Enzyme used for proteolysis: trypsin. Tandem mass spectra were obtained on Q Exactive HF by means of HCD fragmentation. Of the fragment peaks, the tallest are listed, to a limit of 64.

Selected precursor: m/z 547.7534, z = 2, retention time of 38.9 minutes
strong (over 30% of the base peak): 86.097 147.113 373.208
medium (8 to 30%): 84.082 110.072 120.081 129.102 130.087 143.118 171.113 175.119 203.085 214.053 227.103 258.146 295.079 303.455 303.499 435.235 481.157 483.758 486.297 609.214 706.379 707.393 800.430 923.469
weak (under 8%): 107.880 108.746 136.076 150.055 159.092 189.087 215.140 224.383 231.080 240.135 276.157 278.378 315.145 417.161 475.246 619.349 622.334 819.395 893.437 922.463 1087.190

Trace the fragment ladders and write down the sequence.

Precursor record: m/z 547.7534 | charge 2+ | neutral mass 1093.492 Da.

y series, read from the C-terminus, beginning at water plus a proton (19.018):
y1 147.113: +128.095 = K
y2 276.157: +129.044 = E
y3 373.208: +97.051 = P
y4 486.297: +113.089 = L/I
y6 800.430: +314.133 = tentatively Q + W, order unknown
Remainder from the last y ion to MH+: 294.07 = perhaps M(+15.99) + M(+15.99)

In the b series, reading runs from the N-terminus and begins at a proton (1.007):
b2 295.079: +294.072 = perhaps M(+15.99) + M(+15.99)
b3 481.157: +186.078 = W
b4 609.214: +128.057 = Q

What the steps support is [294.072]WQLPEK; they leave the rest open. Read L as L or I.

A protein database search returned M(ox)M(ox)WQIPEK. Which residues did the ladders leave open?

The gap of 294.072 is M(ox)M(ox), calculated 294.071.
Whole peptide: calculated 1093.494 Da, measured 1093.492.

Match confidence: firm, 99%
Fragment matches: {"84.082": "Imm-K-17", "86.097": "Imm-L/I", "129.102": "y1-18", "130.087": "y1-17", "147.113": "y1", "159.092": "Imm-W", "227.103": "PE internal", "231.080": "b2-64", "258.146": "y2-18", "276.157": "y2", "295.079": "b2", "315.145": "WQ internal", "373.208": "y3", "417.161": "b3-64", "481.157": "b3", "486.297": "y4", "609.214": "b4", "800.430": "y6"}